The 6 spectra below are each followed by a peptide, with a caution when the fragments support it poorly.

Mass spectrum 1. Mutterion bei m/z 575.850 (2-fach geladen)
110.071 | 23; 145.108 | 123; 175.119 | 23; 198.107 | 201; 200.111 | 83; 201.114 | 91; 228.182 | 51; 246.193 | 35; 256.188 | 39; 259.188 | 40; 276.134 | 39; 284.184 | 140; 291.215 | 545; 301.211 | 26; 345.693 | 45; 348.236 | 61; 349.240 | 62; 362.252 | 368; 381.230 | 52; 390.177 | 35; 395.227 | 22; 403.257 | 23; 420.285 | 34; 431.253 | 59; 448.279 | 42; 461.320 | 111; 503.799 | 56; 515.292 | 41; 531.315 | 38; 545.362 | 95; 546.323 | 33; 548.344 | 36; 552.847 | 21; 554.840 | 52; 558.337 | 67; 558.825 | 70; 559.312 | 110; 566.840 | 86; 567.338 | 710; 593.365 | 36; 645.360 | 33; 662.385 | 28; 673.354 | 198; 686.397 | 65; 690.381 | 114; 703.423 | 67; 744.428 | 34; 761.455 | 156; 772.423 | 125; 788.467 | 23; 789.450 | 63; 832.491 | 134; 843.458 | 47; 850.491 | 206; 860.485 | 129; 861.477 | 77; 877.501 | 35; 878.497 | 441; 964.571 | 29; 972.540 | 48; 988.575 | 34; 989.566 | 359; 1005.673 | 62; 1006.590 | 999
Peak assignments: 291.22 = y1 +K(itraq4), 362.25 = y2 +A, 461.32 = y3 +V, 703.42 = y5 +QN, 850.49 = y6 +F, 301.21 = b1 +(itraq4)-R, 448.28 = b2 +F, 690.38 = b4 +QN, 345.69 = b4^2+, 789.45 = b5 +V, 395.23 = b5^2+, 860.49 = b6 +A, 686.40 = y5-NH3, 431.25 = b2-NH3, 559.31 = b3-NH3, 673.35 = b4-NH3, 772.42 = b5-NH3, 843.46 = b6-NH3, 420.29 = a2, 548.34 = a3, 662.39 = a4, 761.46 = a5, 832.49 = a6, 566.84 = precursor-H2O^2+, 567.34 = precursor-NH3^2+, 276.13 = int. FQ, 390.18 = int. FQN, 145.11 = intact tag
Top hit: (itraq4)-RFQNVAK(itraq4)
Confidence: very likely, 95%

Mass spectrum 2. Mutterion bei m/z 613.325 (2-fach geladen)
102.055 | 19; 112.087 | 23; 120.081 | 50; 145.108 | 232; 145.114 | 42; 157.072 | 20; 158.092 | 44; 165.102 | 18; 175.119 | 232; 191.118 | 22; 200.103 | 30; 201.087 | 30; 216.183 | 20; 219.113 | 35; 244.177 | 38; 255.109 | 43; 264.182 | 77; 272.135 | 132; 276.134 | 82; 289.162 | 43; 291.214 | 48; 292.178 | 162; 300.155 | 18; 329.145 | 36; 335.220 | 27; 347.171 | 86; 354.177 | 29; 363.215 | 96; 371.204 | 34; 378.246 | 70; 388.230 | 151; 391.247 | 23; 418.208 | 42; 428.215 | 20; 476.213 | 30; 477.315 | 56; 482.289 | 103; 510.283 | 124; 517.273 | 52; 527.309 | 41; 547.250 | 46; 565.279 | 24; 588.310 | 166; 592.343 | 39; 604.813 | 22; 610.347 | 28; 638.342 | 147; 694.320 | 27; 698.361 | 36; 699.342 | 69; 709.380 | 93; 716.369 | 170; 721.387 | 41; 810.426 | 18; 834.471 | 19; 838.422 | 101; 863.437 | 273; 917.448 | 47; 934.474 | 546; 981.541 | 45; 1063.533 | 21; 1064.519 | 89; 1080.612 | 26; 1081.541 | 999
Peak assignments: 175.12 = y1 +R, 289.16 = y2 +N, 388.23 = y3 +V, 517.27 = y4 +E, 588.31 = y5 +A, 716.37 = y6 +Q, 863.44 = y7 +F, 934.47 = y8 +A, 292.18 = b1 +(itraq4)-F, 363.22 = b2 +A, 510.28 = b3 +F, 638.34 = b4 +Q, 709.38 = b5 +A, 838.42 = b6 +E, 158.09 = y1-NH3, 272.14 = y2-NH3, 371.20 = y3-NH3, 698.36 = y6-H2O, 699.34 = y6-NH3, 917.45 = y8-NH3, 264.18 = a1, 335.22 = a2, 482.29 = a3, 610.35 = a4, 810.43 = a6, 604.81 = precursor-NH3^2+, 191.12 = int. AF-CO, 200.10 = int. QA, 201.09 = int. AE, 219.11 = int. AF, 276.13 = int. FQ, 300.16 = int. AEV, 329.15 = int. QAE, 347.17 = int. AFQ, 418.21 = int. AFQA, 428.22 = int. QAEV, 476.21 = int. FQAE, 102.06 = imm. E, 112.09 = imm. R-NH3, 120.08 = imm. F, 145.11 = intact tag
Top hit: (itraq4)-FAFQAEVNR
Confidence: near certain, 99%

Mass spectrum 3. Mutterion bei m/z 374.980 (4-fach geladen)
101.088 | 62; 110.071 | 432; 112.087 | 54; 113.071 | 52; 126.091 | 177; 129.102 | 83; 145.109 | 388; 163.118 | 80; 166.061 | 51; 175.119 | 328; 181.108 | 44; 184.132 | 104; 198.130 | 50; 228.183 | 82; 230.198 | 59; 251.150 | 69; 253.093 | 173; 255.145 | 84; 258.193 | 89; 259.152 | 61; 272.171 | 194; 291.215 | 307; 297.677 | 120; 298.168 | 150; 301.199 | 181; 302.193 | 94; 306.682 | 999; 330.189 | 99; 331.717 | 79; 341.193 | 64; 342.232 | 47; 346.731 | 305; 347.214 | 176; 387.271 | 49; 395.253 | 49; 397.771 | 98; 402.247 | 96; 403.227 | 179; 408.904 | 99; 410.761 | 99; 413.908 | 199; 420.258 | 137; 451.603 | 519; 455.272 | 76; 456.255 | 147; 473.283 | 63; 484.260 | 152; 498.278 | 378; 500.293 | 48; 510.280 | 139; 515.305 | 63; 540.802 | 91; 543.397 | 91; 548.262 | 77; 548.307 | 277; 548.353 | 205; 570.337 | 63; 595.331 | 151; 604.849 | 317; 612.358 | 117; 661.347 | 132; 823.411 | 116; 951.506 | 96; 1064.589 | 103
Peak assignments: 291.22 = y1 +K(itraq4), 420.26 = y2 +E, 346.73 = y3^2+ +K(itraq4), 484.26 = y5^2+ +C(cam)D, 413.91 = y6^3+ +K(itraq4), 258.19 = b1 +(itraq4)-I, 403.23 = b4^2+ +K(itraq4)C(cam)D, 402.25 = y2-H2O, 595.33 = b6-NH3^2+, 230.20 = a1, 145.11 = intact tag
Top hit: (itraq4)-IK(itraq4)C(cam)DK(itraq4)EK(itraq4)
Confidence: near certain, 99%

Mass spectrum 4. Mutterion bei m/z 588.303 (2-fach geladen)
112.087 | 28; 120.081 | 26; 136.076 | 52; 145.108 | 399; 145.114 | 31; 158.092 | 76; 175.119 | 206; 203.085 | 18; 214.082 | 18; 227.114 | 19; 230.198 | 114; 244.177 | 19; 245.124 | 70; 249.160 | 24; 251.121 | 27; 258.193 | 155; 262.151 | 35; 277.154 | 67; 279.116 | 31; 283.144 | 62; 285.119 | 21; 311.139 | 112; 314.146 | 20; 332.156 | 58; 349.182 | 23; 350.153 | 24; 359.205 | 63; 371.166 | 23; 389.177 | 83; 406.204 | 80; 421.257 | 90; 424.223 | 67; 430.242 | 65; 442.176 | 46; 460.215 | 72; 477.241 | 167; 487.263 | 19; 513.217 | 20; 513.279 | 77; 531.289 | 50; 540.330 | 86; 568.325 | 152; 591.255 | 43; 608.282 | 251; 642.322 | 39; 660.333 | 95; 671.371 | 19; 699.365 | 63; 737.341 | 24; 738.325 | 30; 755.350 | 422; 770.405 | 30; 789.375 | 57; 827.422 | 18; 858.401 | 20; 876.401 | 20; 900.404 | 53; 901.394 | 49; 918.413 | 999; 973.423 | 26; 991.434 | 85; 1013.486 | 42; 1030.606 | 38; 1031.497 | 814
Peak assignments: 175.12 = y1 +R, 262.15 = y2 +S, 349.18 = y3 +S, 406.20 = y4 +G, 477.24 = y5 +A, 608.28 = y6 +M, 755.35 = y7 +F, 918.41 = y8 +Y, 258.19 = b1 +(itraq4)-I, 421.26 = b2 +Y, 568.33 = b3 +F, 699.37 = b4 +M, 770.41 = b5 +A, 827.42 = b6 +G, 158.09 = y1-NH3, 245.12 = y2-NH3, 332.16 = y3-NH3, 389.18 = y4-NH3, 460.22 = y5-NH3, 591.26 = y6-NH3, 737.34 = y7-H2O, 738.33 = y7-NH3, 900.40 = y8-H2O, 901.39 = y8-NH3, 230.20 = a1, 540.33 = a3, 671.37 = a4, 203.09 = int. MA, 251.12 = int. FM-CO, 279.12 = int. FM, 283.14 = int. YF-CO, 311.14 = int. YF, 350.15 = int. FMA, 442.18 = int. YFM, 513.22 = int. YFMA, 112.09 = imm. R-NH3, 120.08 = imm. F, 136.08 = imm. Y, 145.11 = intact tag
Top hit: (itraq4)-IYFMAGSSR
Confidence: near certain, 99%

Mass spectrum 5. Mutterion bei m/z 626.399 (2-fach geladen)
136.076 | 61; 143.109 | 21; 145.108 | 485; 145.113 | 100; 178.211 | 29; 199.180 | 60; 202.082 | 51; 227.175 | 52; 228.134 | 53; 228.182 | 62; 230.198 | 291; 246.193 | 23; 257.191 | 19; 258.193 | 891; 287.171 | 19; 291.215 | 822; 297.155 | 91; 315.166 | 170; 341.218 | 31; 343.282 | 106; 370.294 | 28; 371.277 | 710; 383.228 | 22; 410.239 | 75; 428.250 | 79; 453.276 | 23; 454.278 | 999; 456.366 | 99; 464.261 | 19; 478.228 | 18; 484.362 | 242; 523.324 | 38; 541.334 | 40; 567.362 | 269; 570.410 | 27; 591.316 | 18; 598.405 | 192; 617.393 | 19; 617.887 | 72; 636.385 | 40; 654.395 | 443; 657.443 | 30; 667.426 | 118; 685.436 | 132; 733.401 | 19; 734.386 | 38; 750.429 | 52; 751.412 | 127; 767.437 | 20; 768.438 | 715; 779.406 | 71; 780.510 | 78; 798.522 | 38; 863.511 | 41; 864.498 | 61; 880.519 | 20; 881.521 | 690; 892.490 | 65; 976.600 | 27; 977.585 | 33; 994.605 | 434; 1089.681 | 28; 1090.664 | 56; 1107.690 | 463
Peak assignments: 291.22 = y1 +K(itraq4), 454.28 = y2 +Y, 567.36 = y3 +L, 654.40 = y4 +S, 768.44 = y5 +N, 881.52 = y6 +I, 994.61 = y7 +I, 258.19 = b1 +(itraq4)-L, 371.28 = b2 +I, 484.36 = b3 +I, 598.41 = b4 +N, 685.44 = b5 +S, 798.52 = b6 +L, 636.39 = y4-H2O, 750.43 = y5-H2O, 751.41 = y5-NH3, 863.51 = y6-H2O, 864.50 = y6-NH3, 976.60 = y7-H2O, 977.59 = y7-NH3, 667.43 = b5-H2O, 780.51 = b6-H2O, 230.20 = a1, 343.28 = a2, 456.37 = a3, 570.41 = a4, 657.44 = a5, 617.39 = precursor-H2O^2+, 617.89 = precursor-NH3^2+, 199.18 = int. II-CO, 202.08 = int. NS, 227.18 = int. II, 228.13 = int. IN, 297.16 = int. INS-H2O, 315.17 = int. INS, 341.22 = int. IIN, 428.25 = int. IINS, 478.23 = int. NSLY, 136.08 = imm. Y, 145.11 = intact tag
Top hit: (itraq4)-LIINSLYK(itraq4)
Confidence: near certain, 99%

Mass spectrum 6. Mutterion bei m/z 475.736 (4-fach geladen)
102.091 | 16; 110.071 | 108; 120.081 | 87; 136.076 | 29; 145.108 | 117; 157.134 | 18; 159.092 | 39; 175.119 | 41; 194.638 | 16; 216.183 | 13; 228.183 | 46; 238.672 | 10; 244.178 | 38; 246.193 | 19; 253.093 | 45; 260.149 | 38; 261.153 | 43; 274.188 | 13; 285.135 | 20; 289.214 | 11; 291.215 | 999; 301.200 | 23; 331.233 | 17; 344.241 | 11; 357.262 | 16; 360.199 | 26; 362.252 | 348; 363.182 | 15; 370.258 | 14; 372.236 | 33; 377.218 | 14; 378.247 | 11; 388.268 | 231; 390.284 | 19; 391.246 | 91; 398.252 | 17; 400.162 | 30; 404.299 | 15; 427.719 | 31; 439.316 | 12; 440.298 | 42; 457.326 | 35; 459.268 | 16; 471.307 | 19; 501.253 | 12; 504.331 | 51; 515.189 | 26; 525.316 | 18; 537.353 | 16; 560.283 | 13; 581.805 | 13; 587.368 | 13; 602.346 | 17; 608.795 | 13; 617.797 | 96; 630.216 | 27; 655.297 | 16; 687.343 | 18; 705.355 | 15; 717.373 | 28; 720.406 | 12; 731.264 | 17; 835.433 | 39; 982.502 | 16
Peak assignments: 291.22 = y1 +K(itraq4), 388.27 = y2 +P, 194.64 = y2^2+, 244.18 = b1 +(itraq4)-V, 391.25 = b2 +F, 504.33 = b3 +I, 720.41 = b5 +TD, 835.43 = b6 +D, 982.50 = b7 +F, 560.28 = b8^2+ +H, 617.80 = b9^2+ +D, 274.19 = y1-NH3, 370.26 = y2-H2O, 602.35 = y4-CH4SO, 717.37 = y5-CH4SO, 587.37 = b4-H2O, 608.80 = b9-H2O^2+, 216.18 = a1, 253.09 = int. HD, 285.14 = int. FH, 400.16 = int. DFH, 515.19 = int. DDFH, 110.07 = imm. H, 120.08 = imm. F, 145.11 = intact tag
Top hit: (itraq4)-VFITDDFHDM(ox)MPK(itraq4)
Confidence: likely, 70%
Other candidates: (itraq4)-VFITDDFHDMM(ox)PK(itraq4) - long shot, 30%

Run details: Taxonomy: Mus musculus. Experimental condition: material: sperm; itraq mix: Cmtm4 knockout and wild type. Protease for the digest: trypsin. Instrument for these spectra: Q Exactive.